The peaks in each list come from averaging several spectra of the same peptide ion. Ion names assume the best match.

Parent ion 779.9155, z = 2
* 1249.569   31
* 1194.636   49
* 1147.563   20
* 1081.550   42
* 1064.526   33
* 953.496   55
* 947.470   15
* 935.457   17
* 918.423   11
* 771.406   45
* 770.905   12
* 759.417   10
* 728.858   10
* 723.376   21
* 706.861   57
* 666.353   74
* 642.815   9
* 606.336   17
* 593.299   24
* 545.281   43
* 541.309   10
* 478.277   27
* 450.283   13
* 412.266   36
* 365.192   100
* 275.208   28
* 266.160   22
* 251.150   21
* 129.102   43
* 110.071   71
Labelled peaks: 275.208 [y2 +KK] | 412.266 [y3 +H] | 541.309 [y4 +E] | 759.417 [y6 +FA] | 953.496 [y8 +GH] | 1081.550 [y9 +Q] | 1194.636 [y10 +L] | 666.353 [y11 2+ +H] | 723.376 [y12 2+ +N] | 365.192 [b3 +INH] | 478.277 [b4 +L] | 606.336 [b5 +Q] | 1147.563 [b10] | 642.815 [b11 2+ +H] | 706.861 [b12 2+ +K] | 129.102 [y1-H2O] | 1064.526 [y9-NH3] | 450.283 [a4] | 770.905 [p-H2O 2+] | 771.406 [p-NH3 2+] | 251.150 [internal HL] | 266.160 [internal HK] | 110.071 [immonium H]
Peptide call: INHLQGHFAEHKK (confidence 99%)
PTMs: none | Formula: C70H107N23O18 | Calculated mass: 1557.8164 Da | Share of listed intensity explained: 84% | Backbone bonds with an ion: 10 of 12 | From protein: Small ribosomal subunit protein uS15 (rpsO, P0ADZ4)

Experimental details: Sample from Escherichia coli. Ions fragmented via HCD.